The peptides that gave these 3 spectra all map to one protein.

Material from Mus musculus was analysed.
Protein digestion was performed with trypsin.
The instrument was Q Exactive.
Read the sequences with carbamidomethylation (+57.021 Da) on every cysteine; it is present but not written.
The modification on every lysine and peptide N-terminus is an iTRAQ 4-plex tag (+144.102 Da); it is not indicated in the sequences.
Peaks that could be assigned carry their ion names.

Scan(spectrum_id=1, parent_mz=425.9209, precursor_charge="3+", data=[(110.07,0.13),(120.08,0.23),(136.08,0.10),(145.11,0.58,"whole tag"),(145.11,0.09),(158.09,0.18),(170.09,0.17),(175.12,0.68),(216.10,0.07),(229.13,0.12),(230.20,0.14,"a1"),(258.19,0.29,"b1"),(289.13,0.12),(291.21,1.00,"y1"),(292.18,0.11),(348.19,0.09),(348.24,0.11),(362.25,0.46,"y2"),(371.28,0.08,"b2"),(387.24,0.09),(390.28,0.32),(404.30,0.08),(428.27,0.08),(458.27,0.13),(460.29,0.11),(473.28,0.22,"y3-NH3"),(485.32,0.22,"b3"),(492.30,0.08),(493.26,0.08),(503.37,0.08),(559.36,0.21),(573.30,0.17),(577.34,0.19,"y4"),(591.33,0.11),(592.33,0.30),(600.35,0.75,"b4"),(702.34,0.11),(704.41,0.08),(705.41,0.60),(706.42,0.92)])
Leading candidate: ILNDVSQAK (99%)

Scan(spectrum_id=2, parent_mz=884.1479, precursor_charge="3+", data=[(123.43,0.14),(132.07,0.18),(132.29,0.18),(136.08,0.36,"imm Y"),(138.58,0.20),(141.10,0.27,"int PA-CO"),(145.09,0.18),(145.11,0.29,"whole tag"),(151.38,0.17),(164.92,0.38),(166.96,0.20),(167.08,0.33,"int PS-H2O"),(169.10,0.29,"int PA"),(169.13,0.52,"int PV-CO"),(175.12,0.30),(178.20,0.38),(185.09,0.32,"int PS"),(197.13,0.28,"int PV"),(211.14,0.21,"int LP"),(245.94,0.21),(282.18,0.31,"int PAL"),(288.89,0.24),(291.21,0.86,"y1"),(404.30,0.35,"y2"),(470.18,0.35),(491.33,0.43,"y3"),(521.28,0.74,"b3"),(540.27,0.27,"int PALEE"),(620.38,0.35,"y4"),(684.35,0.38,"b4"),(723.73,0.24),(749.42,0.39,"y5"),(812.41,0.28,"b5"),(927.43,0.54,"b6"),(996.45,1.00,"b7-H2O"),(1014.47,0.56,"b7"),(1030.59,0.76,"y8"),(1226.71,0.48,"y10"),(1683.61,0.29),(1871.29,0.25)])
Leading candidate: TFQYQDSLPSLPVPALEESLK (99%)

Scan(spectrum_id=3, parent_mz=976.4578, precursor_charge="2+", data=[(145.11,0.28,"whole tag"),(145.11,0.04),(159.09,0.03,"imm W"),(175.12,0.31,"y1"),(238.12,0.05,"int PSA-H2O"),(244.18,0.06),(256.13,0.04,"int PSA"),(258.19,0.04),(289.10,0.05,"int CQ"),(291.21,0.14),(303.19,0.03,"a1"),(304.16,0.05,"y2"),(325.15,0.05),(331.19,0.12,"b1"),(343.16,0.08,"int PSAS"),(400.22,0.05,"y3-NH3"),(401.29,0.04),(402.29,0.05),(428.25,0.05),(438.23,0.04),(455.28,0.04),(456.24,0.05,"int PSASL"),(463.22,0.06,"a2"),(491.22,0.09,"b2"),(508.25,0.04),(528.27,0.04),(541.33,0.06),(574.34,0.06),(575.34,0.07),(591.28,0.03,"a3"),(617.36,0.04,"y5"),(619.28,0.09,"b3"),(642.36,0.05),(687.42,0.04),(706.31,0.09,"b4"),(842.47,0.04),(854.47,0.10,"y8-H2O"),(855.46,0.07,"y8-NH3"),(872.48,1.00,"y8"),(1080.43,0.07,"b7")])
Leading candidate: WCQSMQDPSASLLER (99%)

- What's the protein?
  Peroxisomal carnitine O-octanoyltransferase (Crot, Q9DC50).

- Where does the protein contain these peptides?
  TFQYQDSLPSLPVPALEESLK (13-33), ILNDVSQAK (376-384), WCQSMQDPSASLLER (465-479).

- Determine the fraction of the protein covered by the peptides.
  The covered part amounts to 45 of 612 residues (7%).